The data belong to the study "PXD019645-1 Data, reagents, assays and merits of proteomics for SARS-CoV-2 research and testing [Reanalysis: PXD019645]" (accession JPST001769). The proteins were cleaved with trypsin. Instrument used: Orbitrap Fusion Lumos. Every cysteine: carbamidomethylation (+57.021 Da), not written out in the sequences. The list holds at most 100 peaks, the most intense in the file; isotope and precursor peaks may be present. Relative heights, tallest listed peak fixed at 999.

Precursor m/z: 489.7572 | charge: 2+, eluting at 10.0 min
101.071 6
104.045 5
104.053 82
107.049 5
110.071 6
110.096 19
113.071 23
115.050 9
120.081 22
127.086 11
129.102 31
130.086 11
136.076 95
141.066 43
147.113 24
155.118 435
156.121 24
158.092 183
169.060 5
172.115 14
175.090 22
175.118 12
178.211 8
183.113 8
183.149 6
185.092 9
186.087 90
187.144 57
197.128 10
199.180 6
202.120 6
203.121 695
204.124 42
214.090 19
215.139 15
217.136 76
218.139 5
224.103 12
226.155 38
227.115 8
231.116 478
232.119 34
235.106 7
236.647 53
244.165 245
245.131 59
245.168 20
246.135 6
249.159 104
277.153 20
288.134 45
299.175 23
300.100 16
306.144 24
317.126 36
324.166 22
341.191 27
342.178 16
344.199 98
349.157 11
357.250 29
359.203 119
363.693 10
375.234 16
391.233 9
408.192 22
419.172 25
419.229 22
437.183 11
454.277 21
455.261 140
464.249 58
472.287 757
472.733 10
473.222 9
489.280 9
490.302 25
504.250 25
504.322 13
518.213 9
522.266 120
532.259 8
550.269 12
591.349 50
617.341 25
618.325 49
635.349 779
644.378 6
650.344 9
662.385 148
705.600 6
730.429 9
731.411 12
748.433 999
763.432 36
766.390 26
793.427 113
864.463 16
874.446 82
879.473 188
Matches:
1. NAMASFLPK, probability 0.90
Formula: C44H71N11O12S; Backbone bonds with an ion: 8 of 8; Precursor neutral mass: 977.500 Da
Explained peaks:
  104.053 M immonium
  120.081 F immonium
  129.102 y1-H2O
  130.086 y1-NH3
  147.113 y1
  158.092 a2
  169.060 b2-NH3
  186.087 b2
  226.155 y2-H2O
  244.165 y2
  245.168 y2 M+1
  300.100 b3-NH3
  317.126 b3
  357.250 y3
  504.322 y4
  591.349 y5
  644.378 y6-H2O
  662.385 y6
  793.427 y7
  864.463 y8